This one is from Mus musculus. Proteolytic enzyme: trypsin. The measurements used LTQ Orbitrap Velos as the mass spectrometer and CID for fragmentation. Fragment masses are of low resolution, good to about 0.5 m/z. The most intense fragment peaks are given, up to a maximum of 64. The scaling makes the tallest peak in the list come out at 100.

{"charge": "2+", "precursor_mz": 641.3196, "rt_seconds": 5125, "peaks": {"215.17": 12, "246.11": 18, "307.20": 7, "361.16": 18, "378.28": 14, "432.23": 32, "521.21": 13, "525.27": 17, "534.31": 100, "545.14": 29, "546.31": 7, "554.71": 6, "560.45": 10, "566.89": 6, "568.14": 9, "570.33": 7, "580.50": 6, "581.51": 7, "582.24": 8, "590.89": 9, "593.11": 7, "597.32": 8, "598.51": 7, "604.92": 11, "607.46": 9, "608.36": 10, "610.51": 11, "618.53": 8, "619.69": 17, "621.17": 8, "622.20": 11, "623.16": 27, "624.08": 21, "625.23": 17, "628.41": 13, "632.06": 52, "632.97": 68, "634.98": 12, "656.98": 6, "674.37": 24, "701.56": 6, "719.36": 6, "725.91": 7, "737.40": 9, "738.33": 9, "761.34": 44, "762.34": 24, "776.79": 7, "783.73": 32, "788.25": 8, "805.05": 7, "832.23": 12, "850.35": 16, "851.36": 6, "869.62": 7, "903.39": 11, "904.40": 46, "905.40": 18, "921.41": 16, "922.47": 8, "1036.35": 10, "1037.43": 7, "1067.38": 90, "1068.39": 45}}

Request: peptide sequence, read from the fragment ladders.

Precursor m/z = 641.3196, charge = 2+, neutral mass = 1280.625 Da.

Beginning at water plus a proton (19.018), read the y ions from the C-terminus:
y2 246.11: +227.09 = maybe A + R, or K/Q + V, or L/I + N; order not shown
y3 361.16: +115.05 = D
y4 432.23: +71.07 = A
y5 545.14: +112.91 = L/I
y6 674.37: +129.23 = E
y7 761.34: +86.97 = S
y 904.40: +143.06 = unidentified residues
y 1067.38: +162.98 = Y
Step from the last y ion to MH+: 214.25 = maybe D + V, or L/I + T; order not shown

b series read N-terminus first; origin at a proton (1.007):
b2 215.17: +214.16 = maybe D + V, or L/I + T; order not shown
b3 378.28: +163.11 = Y
b 521.21: +142.93 = unidentified residues
b 608.36: +87.15 = S
b 737.40: +129.04 = E
b 850.35: +112.95 = L/I
b 921.41: +71.06 = A
b 1036.35: +114.94 = D
Subtract the last b ion from the whole peptide (MH+, less water): 227.27 = maybe A + R, or K/Q + V, or L/I + N; order not shown

Putting the steps together: <214.16>Y<142.93>SELAD<227.09>. This is not a full sequence. Mass does not tell L from I, so L stands for either.

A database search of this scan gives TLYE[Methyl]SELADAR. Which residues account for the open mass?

TL accounts for the 214.16 gap (calc. 214.132).
E[Methyl] accounts for the 142.93 gap (calc. 143.058).
AR accounts for the 227.09 gap (calc. 227.138).
Peptide mass: 1280.625 Da (calculated).

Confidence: good
Peak labels: 215.17 b2, 246.11 y2, 361.16 y3, 378.28 b3, 432.23 y4, 521.21 b4, 534.31 y9^2+, 545.14 y5, 546.31 y5 isotope, 590.89 y10^2+, 608.36 b5, 632.06 p-H2O^2+, 674.37 y6, 719.36 b6-H2O, 737.40 b6, 761.34 y7, 762.34 y7 isotope, 850.35 b7, 851.36 b7 isotope, 903.39 b8-H2O, 904.40 y8, 905.40 y8 isotope, 921.41 b8, 922.47 b8 isotope, 1036.35 b9, 1037.43 b9 isotope, 1067.38 y9, 1068.39 y9 isotope